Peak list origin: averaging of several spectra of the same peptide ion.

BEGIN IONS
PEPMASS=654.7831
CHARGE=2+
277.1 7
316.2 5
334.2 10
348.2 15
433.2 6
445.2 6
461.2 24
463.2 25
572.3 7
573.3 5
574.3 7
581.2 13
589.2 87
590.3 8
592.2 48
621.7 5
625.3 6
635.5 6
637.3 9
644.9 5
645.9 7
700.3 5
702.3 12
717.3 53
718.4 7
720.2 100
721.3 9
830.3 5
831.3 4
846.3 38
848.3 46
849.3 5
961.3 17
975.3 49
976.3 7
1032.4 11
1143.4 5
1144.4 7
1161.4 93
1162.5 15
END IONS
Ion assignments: y3-H2O+ at 316.2 | y3+ at 334.2 | b3+ at 348.2 | a4+ at 433.2 | y4-H2O+ at 445.2 | b4+ at 461.2 | y4+ at 463.2 | b5-NH3+ at 572.3 | b5+ at 589.2 | b5+ 13C at 590.3 | y5+ at 592.2 | parent-H2O++ at 645.9 | b6-NH3+ at 700.3 | y6-H2O+ at 702.3 | b6+ at 717.3 | b6+ 13C at 718.4 | y6+ at 720.2 | y6+ 13C at 721.3 | y7-H2O+ at 830.3 | b7+ at 846.3 | y7+ at 848.3 | y7+ 13C at 849.3 | y8+ at 961.3 | b8+ at 975.3 | b8+ 13C at 976.3 | y9+ or b9+ at 1032.4 | y10+ at 1161.4 | y10+ 13C at 1162.5
Peptide: FEALQQEEGEE
Conf.: 0.98
Alternatives: -
Elemental formula: C55H81N13O24
Theoretical neutral mass: 1307.5517 Da
Explained intensity: 90%
Cleavages seen: 7 of 10
Protein: Riboflavin-binding protein (P02752)
Location: 226-236
Species: Gallus gallus
Order taken from the database: E2-A3, G9-E11

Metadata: Sample source (organism): Gallus gallus. Fragmentation was done with CID. Fragments were measured at unit resolution, so match them within 0.5 m/z.